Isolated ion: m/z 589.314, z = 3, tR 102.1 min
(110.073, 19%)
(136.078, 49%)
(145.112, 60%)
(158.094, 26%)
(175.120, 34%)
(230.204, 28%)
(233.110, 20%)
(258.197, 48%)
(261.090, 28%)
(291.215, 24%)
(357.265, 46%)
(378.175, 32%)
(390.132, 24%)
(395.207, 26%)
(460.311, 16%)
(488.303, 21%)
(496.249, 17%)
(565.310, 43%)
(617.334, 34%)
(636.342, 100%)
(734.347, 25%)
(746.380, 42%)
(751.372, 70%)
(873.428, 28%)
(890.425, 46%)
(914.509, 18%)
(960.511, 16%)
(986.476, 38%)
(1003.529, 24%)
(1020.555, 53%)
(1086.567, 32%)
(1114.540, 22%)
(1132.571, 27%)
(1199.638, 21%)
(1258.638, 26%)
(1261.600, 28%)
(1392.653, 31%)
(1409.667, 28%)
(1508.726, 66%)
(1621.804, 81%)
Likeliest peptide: [iTRAQ4plex]-IVMEEIRDAGLYGR
Match confidence: secure, 99%
Other candidates: none close
Modifications: an iTRAQ 4-plex tag on the N-terminus | Bond coverage: 11 of 13 | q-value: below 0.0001 | Source protein: GMP synthase [glutamine-hydrolyzing] (guaA, A0A2W1KGP0) | Taxon: Acidithiobacillus ferrooxidans | Measured neutral mass: 1764.920 Da | Order taken from the database: I6-R7, Y12-G13
Fragment assignments: y1 at 175.120; y3 at 395.207; y5 at 565.310; y6 at 636.342; y7 at 751.372; y9 at 1020.555; y12 at 1409.667; y13 at 1508.726; b1 at 258.197; b2 at 357.265; b3 at 488.303; b4 at 617.334; b5 at 746.380; b10 at 1258.638; y1-NH3 at 158.094; y3-NH3 at 378.175; y7-NH3 at 734.347; y9-NH3 at 1003.529; y10-NH3 at 1132.571; y11-NH3 at 1261.600; y12-NH3 at 1392.653; a3 at 460.311; internal-ME at 261.090; internal-MEE at 390.132; immonium Y at 136.078

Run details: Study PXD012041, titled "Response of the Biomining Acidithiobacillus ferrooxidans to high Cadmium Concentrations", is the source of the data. Material from Acidithiobacillus ferrooxidans ATCC 53993 was analysed. Cells washed, sonicated; proteins precipitated, reduced (TCEP), alkylated (MMTS), trypsin-digested, iTRAQ 4-plex labelled (114 control, 115 adapted 100 mM CdSO4, 116 75 mM CdSO4 shock), pooled; nanoLC C18 250 min gradient, TripleTOF 5600 IDA. Conditions of this sample: strain: ATCC 53993; material: cells; itraq mix: control (114), adapted to 100 mM CdSO4 (115), 60 min shock in 75 mM CdSO4 (116). Proteins were proteolysed with trypsin. MS/MS acquired on TripleTOF 5600.